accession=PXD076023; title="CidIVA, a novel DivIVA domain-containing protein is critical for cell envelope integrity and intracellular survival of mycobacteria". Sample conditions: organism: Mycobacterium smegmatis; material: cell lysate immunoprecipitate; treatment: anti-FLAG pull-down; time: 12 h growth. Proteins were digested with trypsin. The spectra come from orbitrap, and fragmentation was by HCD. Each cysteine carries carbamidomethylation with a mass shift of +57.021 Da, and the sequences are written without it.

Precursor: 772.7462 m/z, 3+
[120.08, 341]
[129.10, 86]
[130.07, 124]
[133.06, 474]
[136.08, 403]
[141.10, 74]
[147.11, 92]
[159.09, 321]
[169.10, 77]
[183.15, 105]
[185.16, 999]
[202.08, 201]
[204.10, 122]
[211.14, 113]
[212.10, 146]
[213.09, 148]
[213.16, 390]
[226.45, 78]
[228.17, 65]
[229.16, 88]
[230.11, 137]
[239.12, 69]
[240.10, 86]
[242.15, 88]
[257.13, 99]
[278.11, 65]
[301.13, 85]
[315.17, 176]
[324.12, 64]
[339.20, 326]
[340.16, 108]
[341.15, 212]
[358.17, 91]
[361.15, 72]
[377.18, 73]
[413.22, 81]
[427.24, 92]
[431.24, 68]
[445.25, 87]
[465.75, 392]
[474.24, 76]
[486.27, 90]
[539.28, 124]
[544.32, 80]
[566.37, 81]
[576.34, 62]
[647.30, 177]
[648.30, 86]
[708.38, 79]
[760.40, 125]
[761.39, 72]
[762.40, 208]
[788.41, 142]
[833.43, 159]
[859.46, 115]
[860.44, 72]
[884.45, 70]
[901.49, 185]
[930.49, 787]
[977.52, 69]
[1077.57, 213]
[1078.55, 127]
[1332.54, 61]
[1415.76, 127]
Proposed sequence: SNLIGM(+15.99)GVIPLQFPAGESAASLK [90%]
Modifications: oxidation on M6 | Chemical formula: C103H170N26O32S | Calculated monoisotopic mass: 2315.2195 Da | Mass error: -1.2 ppm | Observed mass: 2315.217 Da
What each peak is: 120.08 imm. F | 129.10 y1-H2O | 147.11 y1 | 202.08 b2 | 212.10 int. SAA-H2O | 230.11 int. SAA | 315.17 b3 | 339.20 int. PLQ | 361.15 int. GM(+15.99)GV | 431.24 int. LIGM(+15.99) | 465.75 y10 2+ | 486.27 int. PLQF | 539.28 y11 2+ | 576.34 y6 | 708.38 y14 2+ | 760.40 a8 | 762.40 y8 | 788.41 b8 | 833.43 y9 | 884.45 b9-NH3 | 901.49 b9 | 930.49 y10 | 1077.57 y11 | 1415.76 y14